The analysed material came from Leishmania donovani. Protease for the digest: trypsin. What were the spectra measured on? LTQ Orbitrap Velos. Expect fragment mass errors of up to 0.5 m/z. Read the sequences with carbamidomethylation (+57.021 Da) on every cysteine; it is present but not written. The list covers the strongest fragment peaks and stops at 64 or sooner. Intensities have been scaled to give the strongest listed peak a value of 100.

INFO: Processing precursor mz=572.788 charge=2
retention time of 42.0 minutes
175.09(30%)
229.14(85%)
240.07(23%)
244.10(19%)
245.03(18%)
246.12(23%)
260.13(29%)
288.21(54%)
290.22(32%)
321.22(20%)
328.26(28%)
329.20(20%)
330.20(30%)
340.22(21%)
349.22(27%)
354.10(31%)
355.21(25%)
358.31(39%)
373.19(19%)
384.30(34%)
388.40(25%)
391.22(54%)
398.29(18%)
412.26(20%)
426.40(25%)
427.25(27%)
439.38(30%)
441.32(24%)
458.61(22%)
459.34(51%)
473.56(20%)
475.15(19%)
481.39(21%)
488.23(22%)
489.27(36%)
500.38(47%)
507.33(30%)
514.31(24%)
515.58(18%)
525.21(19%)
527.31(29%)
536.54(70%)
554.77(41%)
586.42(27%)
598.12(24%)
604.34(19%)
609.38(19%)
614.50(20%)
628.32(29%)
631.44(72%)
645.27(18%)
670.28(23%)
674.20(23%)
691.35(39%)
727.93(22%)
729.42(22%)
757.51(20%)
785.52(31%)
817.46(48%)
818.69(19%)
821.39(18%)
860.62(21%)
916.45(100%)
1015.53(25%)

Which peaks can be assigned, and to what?
| m/z | ion |
|---|---|
| 175.09 | y_1 +R |
| 246.12 | y_2 +A |
| 388.40 | y_4 +AA |
| 459.34 | y_5 +A |
| 631.44 | y_7 +GD |
| 817.46 | y_9 +GE |
| 916.45 | y_10 +V |
| 229.14 | b_2 +VE |
| 328.26 | b_3 +V |
| 514.31 | b_5 +GE |
| 757.51 | b_8 +GDA |
| 441.32 | y_5-H2O |
| 729.42 | a_8 |

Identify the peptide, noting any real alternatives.
* VEVGEGDAAAAR [confident, 99%]